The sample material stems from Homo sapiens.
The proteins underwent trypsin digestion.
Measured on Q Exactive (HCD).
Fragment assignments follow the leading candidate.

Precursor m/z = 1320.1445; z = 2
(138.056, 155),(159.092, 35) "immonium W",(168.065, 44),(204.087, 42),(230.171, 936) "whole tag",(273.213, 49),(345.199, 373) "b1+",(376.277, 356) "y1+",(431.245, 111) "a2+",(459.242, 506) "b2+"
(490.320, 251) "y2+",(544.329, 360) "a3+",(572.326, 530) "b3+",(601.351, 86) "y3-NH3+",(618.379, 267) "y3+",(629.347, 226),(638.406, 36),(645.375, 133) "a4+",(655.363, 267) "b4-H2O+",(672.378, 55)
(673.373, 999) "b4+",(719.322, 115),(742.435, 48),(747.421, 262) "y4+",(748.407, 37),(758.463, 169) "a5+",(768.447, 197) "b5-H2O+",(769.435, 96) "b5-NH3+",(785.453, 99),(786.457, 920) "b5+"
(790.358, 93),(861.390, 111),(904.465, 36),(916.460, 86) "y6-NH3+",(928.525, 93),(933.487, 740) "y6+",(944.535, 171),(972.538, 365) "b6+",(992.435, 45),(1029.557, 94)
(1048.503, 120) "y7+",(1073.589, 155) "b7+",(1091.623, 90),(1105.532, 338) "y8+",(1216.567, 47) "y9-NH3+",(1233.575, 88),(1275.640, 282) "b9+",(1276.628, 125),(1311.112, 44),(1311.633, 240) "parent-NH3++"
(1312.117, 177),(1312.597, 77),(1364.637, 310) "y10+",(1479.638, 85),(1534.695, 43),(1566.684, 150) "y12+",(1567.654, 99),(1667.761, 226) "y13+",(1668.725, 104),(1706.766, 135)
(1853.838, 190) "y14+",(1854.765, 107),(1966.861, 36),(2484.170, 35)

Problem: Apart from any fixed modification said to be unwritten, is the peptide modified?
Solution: Yes; a TMT 6/10/11-plex tag on the N-terminus and a TMT 6/10/11-plex tag on K19.

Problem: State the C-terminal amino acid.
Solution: K (lysine).

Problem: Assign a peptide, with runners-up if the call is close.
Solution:
* (+229.16)-DNLTLWTSDMQGDGEEQNK(+229.16) - almost certain, 99%

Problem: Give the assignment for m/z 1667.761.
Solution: The ion at m/z 1667.761 is y13+, corresponding to the last 13 residues (TSDMQGDGEEQNK), charge 1+.

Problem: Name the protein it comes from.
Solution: 14-3-3 protein epsilon (YWHAE, P62258), residues 226 to 244.

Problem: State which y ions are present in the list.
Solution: y1, y2, y3, y4, y6, y7, y8, y10, y12, y13 and y14.

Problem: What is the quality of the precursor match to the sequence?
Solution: theoretical_mz=1320.1366; error=+6.0 ppm.